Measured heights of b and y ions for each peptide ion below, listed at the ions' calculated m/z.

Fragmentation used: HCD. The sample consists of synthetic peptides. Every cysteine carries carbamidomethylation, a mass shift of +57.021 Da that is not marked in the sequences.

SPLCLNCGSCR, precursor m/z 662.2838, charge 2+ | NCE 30
175.1190 ... 9 = y1+
185.0921 ... 34 = b2+
298.1761 ... 24 = b3+
335.1496 ... 3 = y2+
422.1816 ... 5 = y3+
458.2068 ... 18 = b4+
479.2031 ... 17 = y4+
513.6993 ... 8 = y8++
570.2413 ... 5 = y9++
571.2908 ... 7 = b5+
618.7678 ... 48 = y10++
639.2338 ... 26 = y5+
685.3338 ... 4 = b6+
753.2767 ... 67 = y6+
866.3607 ... 66 = y7+
1026.3914 ... 100 = y8+
1139.4755 ... 40 = y9+

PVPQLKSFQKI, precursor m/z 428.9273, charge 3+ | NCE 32
132.1019 ... 33 = y1+
197.1284 ... 82 = b2+
260.1969 ... 70 = y2+
294.1812 ... 5 = b3+
388.2554 ... 7 = y3+
422.2398 ... 20 = b4+
496.3004 ... 12 = y8++
535.3239 ... 13 = y4+
544.8268 ... 100 = y9++
594.3610 ... 7 = y10++
622.3559 ... 30 = y5+
750.4509 ... 33 = y6+
863.5349 ... 52 = y7+
991.5935 ... 13 = y8+

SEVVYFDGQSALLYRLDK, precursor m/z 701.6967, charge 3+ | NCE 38
147.1128 ... 10 = y1+
217.0819 ... 100 = b2+
262.1397 ... 4 = y2+
316.1503 ... 32 = b3+
375.2238 ... 3 = y3+
415.2187 ... 2 = b4+
531.3250 ... 7 = y4+
632.3564 ... 4 = y11++
689.8699 ... 4 = y12++
694.3882 ... 15 = y5+
763.4041 ... 4 = y13++
807.4723 ... 18 = y6+
844.9358 ... 2 = y14++
897.3989 ... 1 = b8+
920.5564 ... 16 = y7+
991.5935 ... 15 = y8+
1078.6255 ... 25 = y9+
1206.6841 ... 3 = y10+
1263.7056 ... 13 = y11+
1378.7325 ... 10 = y12+
1525.8009 ... 5 = y13+

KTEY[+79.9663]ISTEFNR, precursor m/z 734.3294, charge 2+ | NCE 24
175.1190 ... 15 = y1+
230.1499 ... 27 = b2+
289.1619 ... 10 = y2+
359.1925 ... 13 = b3+
436.2303 ... 36 = y3+
565.2729 ... 18 = y4+
602.2222 ... 16 = b4+
666.3206 ... 20 = y5+
670.2819 ... 60 = y10++
715.3062 ... 39 = b5+
753.3526 ... 92 = y6+
802.3383 ... 6 = b6+
866.4366 ... 42 = y7+
903.3859 ... 4 = b7+
1032.4286 ... 20 = b8+
1109.4663 ... 50 = y8+
1179.4969 ... 4 = b9+
1238.5089 ... 51 = y9+
1293.5399 ... 12 = b10+
1339.5566 ... 100 = y10+

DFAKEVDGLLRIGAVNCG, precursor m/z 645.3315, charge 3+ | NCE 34
236.0699 ... 84 = y2+
263.1026 ... 39 = b2+
334.1397 ... 17 = b3+
350.1129 ... 20 = y3+
431.7007 ... 2 = b8++
462.2347 ... 6 = b4+
591.2773 ... 24 = b5+
622.8244 ... 39 = y12++
679.3774 ... 9 = b12++
690.3457 ... 19 = b6+
707.8881 ... 18 = b13++
743.4066 ... 100 = b14++
792.9409 ... 44 = b15++
805.3727 ... 16 = b7+
836.4460 ... 3 = y16++
846.4250 ... 5 = y8+
849.9623 ... 51 = b16++
862.3941 ... 7 = b8+
959.5091 ... 3 = y9+
975.4782 ... 7 = b9+
1244.6416 ... 3 = y12+

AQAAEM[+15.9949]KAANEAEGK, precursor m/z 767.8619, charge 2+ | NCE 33
147.1128 ... 12 = y1+
200.1030 ... 100 = b2+
204.1343 ... 86 = y2+
271.1401 ... 80 = b3+
333.1768 ... 29 = y3+
342.1772 ... 23 = b4+
404.2140 ... 34 = y4+
471.2198 ... 16 = b5+
532.7557 ... 14 = y10++
533.2566 ... 15 = y5+
566.2586 ... 7 = b11++
597.2770 ... 10 = y11++
618.2552 ... 7 = b6+
632.7955 ... 23 = y12++
647.2995 ... 27 = y6+
668.3141 ... 48 = y13++
718.3366 ... 53 = y7+
732.3434 ... 11 = y14++
789.3737 ... 62 = y8+
817.3873 ... 11 = b8+
888.4244 ... 10 = b9+
917.4687 ... 35 = y9+
1002.4673 ... 8 = b10+
1064.5040 ... 24 = y10+
1193.5466 ... 18 = y11+
1264.5837 ... 14 = y12+
1335.6208 ... 32 = y13+